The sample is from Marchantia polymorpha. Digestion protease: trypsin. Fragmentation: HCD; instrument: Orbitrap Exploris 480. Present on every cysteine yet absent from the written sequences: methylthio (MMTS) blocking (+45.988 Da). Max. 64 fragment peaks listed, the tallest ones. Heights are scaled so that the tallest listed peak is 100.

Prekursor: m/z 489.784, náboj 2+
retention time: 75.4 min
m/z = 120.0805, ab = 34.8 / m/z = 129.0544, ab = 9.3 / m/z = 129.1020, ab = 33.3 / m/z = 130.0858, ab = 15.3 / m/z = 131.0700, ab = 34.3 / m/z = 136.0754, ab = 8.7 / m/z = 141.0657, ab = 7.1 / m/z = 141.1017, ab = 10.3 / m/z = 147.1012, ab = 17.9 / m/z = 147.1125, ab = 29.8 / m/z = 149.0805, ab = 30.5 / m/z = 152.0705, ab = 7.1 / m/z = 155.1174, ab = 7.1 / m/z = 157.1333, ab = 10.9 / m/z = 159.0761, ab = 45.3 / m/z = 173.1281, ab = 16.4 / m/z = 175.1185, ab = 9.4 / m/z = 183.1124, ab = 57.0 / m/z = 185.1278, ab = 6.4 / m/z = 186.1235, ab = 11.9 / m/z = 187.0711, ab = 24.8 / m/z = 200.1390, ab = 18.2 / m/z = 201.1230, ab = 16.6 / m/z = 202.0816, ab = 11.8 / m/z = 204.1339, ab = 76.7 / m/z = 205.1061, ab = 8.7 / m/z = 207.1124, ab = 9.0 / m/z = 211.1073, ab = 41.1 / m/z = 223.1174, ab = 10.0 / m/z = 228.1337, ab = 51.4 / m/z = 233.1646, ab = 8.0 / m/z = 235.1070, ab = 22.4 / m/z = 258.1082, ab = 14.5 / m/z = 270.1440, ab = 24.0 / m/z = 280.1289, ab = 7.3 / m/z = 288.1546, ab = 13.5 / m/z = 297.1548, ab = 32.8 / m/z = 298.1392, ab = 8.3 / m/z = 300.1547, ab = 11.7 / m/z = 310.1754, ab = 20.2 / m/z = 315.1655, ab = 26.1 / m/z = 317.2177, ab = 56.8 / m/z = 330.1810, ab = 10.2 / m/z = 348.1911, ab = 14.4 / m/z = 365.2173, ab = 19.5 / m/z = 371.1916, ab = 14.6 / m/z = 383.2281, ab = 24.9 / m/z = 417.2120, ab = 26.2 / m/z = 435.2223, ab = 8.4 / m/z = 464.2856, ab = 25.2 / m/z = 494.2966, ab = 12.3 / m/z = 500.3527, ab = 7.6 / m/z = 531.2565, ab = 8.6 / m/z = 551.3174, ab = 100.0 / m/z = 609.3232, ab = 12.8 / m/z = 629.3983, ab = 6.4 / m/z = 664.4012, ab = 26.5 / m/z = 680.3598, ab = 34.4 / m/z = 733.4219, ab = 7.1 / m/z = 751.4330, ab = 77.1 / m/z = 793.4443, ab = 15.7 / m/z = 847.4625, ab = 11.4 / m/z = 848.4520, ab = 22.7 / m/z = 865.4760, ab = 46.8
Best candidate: LNSISFLGK [secure]
Formula: C45H75N11O13
Monoisotopic mass: 977.5546 Da
Explained intensity: 66%
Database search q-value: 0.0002
Protein's organism: Marchantia polymorpha
Precursor neutral mass: 977.553 Da
Peak identities: 147.1125 y1, 204.1339 y2, 317.2177 y3, 464.2856 y4, 551.3174 y5, 664.4012 y6, 751.4330 y7, 865.4760 y8, 228.1337 b2, 315.1655 b3, 129.1020 y1-H2O, 130.0858 y1-NH3, 186.1235 y2-H2O, 733.4219 y7-H2O, 847.4625 y8-H2O, 848.4520 y8-NH3, 211.1073 b2-NH3, 297.1548 b3-H2O, 298.1392 b3-NH3, 200.1390 a2, 173.1281 int SI-CO, 183.1124 int SI-H2O, 201.1230 int SI, 202.0816 int NS, 207.1124 int SF-CO, 235.1070 int SF, 270.1440 int SIS-H2O, 288.1546 int SIS, 330.1810 int ISF-H2O, 348.1911 int ISF, 435.2223 int SISF, 120.0805 imm. F
Probable co-eluting peptide: DALADALYK (2+), giving 187.0711 b2, 300.1547 b3, 310.1754 y2, 371.1916 b4, 494.2966 y4, 609.3232 y5, 680.3598 y6, 793.4443 y7